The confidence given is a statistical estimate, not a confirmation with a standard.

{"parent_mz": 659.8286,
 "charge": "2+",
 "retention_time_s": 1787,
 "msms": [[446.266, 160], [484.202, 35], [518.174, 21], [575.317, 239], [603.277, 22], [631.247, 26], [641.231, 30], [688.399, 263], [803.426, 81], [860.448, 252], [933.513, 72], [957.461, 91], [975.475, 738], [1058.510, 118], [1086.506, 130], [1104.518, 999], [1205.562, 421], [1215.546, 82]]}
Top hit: LTES(fo)GDIETIGR
Certainty: fairly confident
Close rivals: none
Molecular formula: C54H91N15O23
Precursor error: +1.1 ppm
Bonds covered: 7 of 11
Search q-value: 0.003
Measured neutral mass: 1317.643 Da
Residues whose order the peaks leave open: E8-R12
Ions assigned: y5 = 575.317, y6 = 688.399, y7 = 803.426, y8 = 860.448, y9-H2O = 957.461, y9 = 975.475, y10-H2O = 1086.506, y10 = 1104.518, y11 = 1205.562

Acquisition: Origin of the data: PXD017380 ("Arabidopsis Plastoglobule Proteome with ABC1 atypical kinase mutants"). Species sampled: Arabidopsis thaliana. The sample: strain: Col-0; time: 2.5 weeks growth; medium: soil, 16 hour photoperiod. The digestion used trypsin. The mass spectrometer used for acquisition was Q Exactive.